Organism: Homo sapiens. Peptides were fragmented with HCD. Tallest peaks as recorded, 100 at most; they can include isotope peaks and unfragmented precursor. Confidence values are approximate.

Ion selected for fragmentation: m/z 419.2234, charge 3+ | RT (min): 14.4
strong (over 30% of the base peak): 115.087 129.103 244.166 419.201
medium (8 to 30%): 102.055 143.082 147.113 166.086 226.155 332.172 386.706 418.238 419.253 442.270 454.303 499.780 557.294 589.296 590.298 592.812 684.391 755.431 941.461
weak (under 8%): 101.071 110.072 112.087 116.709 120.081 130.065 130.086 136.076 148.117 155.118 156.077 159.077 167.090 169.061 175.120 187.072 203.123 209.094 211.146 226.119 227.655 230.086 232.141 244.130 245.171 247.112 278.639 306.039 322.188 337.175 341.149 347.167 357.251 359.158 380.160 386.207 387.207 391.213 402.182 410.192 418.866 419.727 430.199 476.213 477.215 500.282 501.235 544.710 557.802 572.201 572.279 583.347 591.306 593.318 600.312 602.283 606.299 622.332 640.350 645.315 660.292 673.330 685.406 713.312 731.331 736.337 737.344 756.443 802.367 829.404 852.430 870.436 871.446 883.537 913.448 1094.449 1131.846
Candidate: AADDKATEPLPK (0.99)
PTMs: none
Mass error: +2.2 ppm
Explained intensity: 54%
Cleavages seen: 11 of 11
Protein match: Glycine amidinotransferase, mitochondrial (GATM, P50440)
Protein positions: 51-62
Taxon: Homo sapiens
Precursor neutral mass: 1254.648 Da
Order not shown by the fragments: none
Annotated peaks: 244.166 y2, 115.087 a2, 129.103 y1-H2O, 592.812 y11++, 454.303 y4, 557.294 y10++, 143.082 b2, 755.431 y7, 226.155 y2-H2O, 499.780 y9++, 147.113 y1, 684.391 y6, 102.055 imm. E, 442.270 y8++, 593.318 y11++ M+1, 227.655 y4++, 245.171 y2 M+1, 244.130 internal DK, 802.367 b8, 130.086 y1-NH3, 501.235 b5, 187.072 internal AD, 211.146 internal PL, 359.158 internal DDK, 159.077 internal AD-CO, 583.347 y5, 500.282 y9++ M+1, 357.251 y3, 148.117 y1 M+1